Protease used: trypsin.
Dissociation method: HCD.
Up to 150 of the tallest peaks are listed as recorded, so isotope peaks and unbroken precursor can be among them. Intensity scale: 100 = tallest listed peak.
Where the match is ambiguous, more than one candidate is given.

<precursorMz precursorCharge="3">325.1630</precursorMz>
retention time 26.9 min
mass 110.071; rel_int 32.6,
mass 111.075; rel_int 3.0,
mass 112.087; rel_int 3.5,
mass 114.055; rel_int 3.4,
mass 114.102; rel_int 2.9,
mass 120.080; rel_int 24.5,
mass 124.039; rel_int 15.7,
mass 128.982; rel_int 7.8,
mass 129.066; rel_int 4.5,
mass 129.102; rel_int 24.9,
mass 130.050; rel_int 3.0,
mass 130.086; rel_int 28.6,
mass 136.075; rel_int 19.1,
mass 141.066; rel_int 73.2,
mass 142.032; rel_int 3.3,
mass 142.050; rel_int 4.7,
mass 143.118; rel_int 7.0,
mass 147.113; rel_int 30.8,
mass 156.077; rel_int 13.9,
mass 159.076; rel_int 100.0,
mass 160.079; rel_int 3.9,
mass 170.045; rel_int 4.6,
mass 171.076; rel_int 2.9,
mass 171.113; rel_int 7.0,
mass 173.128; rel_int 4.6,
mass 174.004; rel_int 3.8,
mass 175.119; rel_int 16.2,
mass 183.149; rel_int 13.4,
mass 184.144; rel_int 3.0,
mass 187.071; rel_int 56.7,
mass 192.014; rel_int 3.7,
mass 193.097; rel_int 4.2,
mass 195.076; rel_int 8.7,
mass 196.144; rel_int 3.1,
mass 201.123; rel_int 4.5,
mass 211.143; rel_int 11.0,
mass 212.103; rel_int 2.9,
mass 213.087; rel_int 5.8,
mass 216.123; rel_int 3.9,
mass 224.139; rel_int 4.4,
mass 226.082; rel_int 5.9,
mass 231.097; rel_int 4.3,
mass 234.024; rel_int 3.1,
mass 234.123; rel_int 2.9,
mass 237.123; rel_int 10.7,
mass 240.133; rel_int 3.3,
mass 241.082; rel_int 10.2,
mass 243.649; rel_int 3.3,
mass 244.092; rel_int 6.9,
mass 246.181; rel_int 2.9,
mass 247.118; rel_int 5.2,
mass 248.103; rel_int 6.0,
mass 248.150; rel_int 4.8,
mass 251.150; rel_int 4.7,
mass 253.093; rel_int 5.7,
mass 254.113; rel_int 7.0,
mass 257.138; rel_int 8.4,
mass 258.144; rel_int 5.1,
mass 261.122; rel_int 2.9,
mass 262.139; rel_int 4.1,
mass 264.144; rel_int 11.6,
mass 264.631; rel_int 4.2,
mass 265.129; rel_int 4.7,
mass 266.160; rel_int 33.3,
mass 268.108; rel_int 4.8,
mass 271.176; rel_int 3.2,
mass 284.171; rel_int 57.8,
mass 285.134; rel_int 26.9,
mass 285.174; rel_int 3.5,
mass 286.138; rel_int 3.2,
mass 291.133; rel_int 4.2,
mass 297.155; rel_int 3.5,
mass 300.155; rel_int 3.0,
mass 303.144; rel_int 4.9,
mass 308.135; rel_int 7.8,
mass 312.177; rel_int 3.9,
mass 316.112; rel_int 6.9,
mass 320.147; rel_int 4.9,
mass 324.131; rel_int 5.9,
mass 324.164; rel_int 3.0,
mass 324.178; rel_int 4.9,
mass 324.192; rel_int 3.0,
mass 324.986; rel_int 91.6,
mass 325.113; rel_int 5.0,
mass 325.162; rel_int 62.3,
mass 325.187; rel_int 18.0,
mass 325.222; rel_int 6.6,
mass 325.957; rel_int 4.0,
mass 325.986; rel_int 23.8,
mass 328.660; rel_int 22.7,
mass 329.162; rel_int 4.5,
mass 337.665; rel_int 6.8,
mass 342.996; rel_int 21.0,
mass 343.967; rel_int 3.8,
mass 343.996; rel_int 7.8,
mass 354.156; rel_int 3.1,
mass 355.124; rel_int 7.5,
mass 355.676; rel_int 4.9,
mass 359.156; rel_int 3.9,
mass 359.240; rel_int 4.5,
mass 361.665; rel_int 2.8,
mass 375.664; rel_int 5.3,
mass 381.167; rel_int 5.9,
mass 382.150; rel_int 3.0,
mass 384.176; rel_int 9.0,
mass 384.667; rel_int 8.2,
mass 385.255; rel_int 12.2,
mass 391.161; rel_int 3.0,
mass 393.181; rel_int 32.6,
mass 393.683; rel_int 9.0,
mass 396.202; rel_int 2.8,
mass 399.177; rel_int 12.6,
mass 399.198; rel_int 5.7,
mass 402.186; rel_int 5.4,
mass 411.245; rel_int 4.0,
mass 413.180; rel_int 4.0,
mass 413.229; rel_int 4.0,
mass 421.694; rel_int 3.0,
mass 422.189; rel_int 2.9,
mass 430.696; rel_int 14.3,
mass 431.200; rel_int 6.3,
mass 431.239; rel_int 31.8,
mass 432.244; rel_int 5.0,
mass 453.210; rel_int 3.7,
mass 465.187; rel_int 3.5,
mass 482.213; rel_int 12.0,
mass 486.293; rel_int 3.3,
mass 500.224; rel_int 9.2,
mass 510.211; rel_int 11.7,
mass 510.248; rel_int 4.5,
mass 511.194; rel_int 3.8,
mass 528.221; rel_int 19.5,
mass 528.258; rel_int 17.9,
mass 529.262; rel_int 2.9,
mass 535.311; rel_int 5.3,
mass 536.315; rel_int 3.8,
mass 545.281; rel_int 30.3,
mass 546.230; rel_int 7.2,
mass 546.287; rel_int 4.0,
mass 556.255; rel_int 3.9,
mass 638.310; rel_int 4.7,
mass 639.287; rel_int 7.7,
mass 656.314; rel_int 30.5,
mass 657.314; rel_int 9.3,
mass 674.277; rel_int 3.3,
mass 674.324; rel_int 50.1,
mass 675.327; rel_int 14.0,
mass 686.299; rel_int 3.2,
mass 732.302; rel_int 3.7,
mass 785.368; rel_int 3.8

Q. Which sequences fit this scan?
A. LGEQ[Deamidated]NFHK
Match probability: 99%

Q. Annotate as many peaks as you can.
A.
parent^3+	325.162
y2	284.171
y5	674.324
y2-H2O	266.160
H immonium	110.071
y6-H2O^2+	393.181
y3	431.239
y1	147.113
y4	545.281
y1-NH3	130.086
y1-H2O	129.102
F immonium	120.080
internal Q[Deamidated]NFH	528.221
y4-NH3	528.258
y7^2+	430.696
y5 iso1	675.327
internal NFH	399.177
y6-H2O^2+ iso1	393.683
b2	171.113
a2	143.118
internal GEQ[Deamidated]	316.112
y5^2+	337.665
y7^2+ iso1	431.200
y6^2+	402.186
y3 iso1	432.244
y4-NH3^2+	264.631
y3-H2O	413.229
y4 iso1	546.287
y3^2+	216.123
y2 iso1	285.174
internal Q[Deamidated]NF	391.161
b3	300.155
H immonium iso1	111.075
y7-H2O^2+	421.694
y4-NH3 iso1	529.262